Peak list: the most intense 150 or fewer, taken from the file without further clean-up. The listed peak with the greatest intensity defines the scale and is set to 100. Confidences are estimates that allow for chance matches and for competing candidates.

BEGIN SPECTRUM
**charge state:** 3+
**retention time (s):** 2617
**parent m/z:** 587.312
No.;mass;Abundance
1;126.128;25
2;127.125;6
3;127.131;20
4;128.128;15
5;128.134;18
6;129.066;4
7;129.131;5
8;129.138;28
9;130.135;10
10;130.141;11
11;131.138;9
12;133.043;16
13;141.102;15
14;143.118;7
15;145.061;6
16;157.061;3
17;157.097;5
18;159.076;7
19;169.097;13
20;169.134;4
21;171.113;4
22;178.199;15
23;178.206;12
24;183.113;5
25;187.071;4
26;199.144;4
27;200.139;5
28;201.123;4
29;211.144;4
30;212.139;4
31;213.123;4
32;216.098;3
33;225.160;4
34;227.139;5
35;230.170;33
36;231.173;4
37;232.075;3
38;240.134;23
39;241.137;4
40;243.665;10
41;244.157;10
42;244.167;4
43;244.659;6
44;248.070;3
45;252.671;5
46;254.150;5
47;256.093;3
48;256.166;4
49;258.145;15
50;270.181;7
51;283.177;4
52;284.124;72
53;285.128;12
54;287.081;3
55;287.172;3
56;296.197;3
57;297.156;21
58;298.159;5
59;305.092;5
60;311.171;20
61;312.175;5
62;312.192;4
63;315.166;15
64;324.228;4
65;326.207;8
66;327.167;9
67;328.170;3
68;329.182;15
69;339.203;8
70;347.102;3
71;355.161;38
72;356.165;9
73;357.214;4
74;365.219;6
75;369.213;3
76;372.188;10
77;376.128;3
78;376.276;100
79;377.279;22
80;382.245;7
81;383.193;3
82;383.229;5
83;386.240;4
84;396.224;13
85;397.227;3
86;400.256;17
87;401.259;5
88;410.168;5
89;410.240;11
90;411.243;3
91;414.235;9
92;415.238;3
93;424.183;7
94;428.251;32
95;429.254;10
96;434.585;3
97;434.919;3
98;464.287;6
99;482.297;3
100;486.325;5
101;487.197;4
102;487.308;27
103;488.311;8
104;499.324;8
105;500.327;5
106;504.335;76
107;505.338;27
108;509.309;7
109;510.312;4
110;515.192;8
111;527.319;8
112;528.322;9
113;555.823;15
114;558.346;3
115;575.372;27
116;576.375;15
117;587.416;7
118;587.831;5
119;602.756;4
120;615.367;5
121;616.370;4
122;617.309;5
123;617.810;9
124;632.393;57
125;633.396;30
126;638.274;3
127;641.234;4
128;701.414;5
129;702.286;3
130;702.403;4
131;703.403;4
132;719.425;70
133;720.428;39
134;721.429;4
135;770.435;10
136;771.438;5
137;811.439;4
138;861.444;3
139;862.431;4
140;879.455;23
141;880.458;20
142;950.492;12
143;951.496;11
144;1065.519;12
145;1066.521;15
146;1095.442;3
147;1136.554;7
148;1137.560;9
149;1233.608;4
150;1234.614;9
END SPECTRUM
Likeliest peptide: VGLSAVPADAC[Carbamidomethyl]SGAQK[TMT6plex] (secure)
Mods: carbamidomethylation on C11 and a TMT 6/10/11-plex tag on K16; Bond coverage: 14 of 15; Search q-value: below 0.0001; From protein: N-acylneuraminate cytidylyltransferase (Cmas, Q99KK2); Protein positions: 382-397; Measured neutral mass: 1758.914 Da
Assigned peaks:
  376.276 y1+
  504.335 y2+
  284.124 internal-PAD
  719.425 y5+
  632.393 y4+
  720.428 y5+ iso1
  355.161 internal-PADA
  230.170 cleaved tag
  428.251 b5+
  633.396 y4+ iso1
  129.138 tag reporter
  487.308 y2-NH3+
  505.338 y2+ iso1
  575.372 y3+
  126.128 tag reporter
  879.455 y6+
  240.134 internal-GLS-H2O
  377.279 y1+ iso1
  127.131 tag reporter
  880.458 prec++
  128.134 tag reporter
  400.256 a5+
  133.043 C(cam) immonium
  258.145 internal-GLS
  128.128 tag reporter
  141.102 internal-PA-CO
  576.375 y3+ iso1
  329.182 internal-GLSA
  1066.521 y8+ iso1
  169.097 internal-PA
  1065.519 y8+
  950.492 y7+
  285.128 internal-PAD iso1
  951.496 y7+ iso1
  410.240 b5-H2O+
  130.141 tag reporter
  244.157 y2-NH3++
  130.135 tag reporter
  429.254 b5+ iso1
  131.138 tag reporter
  356.165 internal-PADA iso1
  1137.560 y9+ iso1
  339.203 b4-H2O+
  488.311 y2-NH3+ iso1
  527.319 b6+
  515.192 internal-PADAC[Carbamidomethyl]
  499.324 a6+
  509.309 b6-H2O+
  143.118 internal-GL-CO
  159.076 internal-SA
  1136.554 y9+
  270.181 b3+
  127.125 tag reporter
  145.061 internal-SG
  244.659 y2-NH3++ iso1
  183.113 internal-LS-H2O
  157.097 b2+
  617.309 y10++
  701.414 y5-H2O+
  129.131 tag reporter
  401.259 a5+ iso1
  305.092 internal-C[Carbamidomethyl]SG
  252.671 y2++
  486.325 y2-H2O+
  615.367 y4-NH3+
  702.403 y5-NH3+
  231.173 cleaved tag iso1
  510.312 b6-H2O+ iso1
  171.113 internal-GL
  201.123 internal-LS
  187.071 internal-AD
  241.137 internal-GLS-H2O iso1
  721.429 y5+ iso2
  862.431 y6-NH3+
  616.370 y4-NH3+ iso1
  1233.608 y10+
  357.214 b4+
  129.066 internal-GA
  558.346 y3-NH3+
  376.128 internal-AC[Carbamidomethyl]SG
  411.243 b5-H2O+ iso1
  287.081 internal-C[Carbamidomethyl]SG-H2O
  383.193 internal-VPAD
  216.098 internal-SGA
  861.444 y6-H2O+
  248.070 internal-C[Carbamidomethyl]S
  347.102 internal-DAC[Carbamidomethyl]
  232.075 internal-AC[Carbamidomethyl]

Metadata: Taxonomy: Mus musculus. For digestion, trypsin was used. Spectra were acquired by HCD fragmentation; the instrument was Orbitrap Fusion Lumos.